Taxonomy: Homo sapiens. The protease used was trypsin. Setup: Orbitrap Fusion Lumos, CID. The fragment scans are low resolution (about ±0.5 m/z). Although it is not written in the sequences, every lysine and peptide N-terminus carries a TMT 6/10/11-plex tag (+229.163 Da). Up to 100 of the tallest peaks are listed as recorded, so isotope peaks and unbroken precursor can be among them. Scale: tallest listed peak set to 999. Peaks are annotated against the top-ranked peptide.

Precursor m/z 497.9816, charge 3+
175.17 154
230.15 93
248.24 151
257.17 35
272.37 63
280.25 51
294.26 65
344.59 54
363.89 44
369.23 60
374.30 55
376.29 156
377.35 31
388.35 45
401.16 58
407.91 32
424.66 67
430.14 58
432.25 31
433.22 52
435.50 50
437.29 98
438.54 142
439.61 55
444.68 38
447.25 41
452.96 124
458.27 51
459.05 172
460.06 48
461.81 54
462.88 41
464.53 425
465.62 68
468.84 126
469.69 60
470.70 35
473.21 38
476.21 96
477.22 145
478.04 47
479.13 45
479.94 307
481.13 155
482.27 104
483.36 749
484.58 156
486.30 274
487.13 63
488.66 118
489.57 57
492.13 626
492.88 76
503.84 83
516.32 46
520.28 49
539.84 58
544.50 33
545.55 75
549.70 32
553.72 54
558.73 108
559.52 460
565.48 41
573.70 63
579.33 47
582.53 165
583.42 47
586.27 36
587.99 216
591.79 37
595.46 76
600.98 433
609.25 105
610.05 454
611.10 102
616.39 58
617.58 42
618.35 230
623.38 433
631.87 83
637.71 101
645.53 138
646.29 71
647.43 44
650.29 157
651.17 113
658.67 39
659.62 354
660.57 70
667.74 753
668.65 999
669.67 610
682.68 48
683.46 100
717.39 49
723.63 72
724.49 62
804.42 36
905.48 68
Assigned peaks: 175.17 y1 +R, 616.39 y5, 717.39 y6 +T, 804.42 y7 +S, 905.48 y8 +T, 610.05 b7²⁺, 659.62 b8²⁺ +V, 600.98 b7-H2O²⁺, 486.30 b5-H2O²⁺ or y4-NH3, 559.52 b6²⁺ or a1, 492.13 parent-H2O³⁺
Possible identities: {"KTSTLQTVR": "fairly confident"}
Chemical formula: C59[13C]8H120N16[15N]2O19; Calculated mass: 1490.9186 Da; Precursor mass error: +2.9 ppm; Bonds covered: 6 of 8; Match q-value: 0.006; Protein's organism: Homo sapiens; Precursor neutral mass: 1490.923 Da; Order not fixed by the main ion series: L5-T7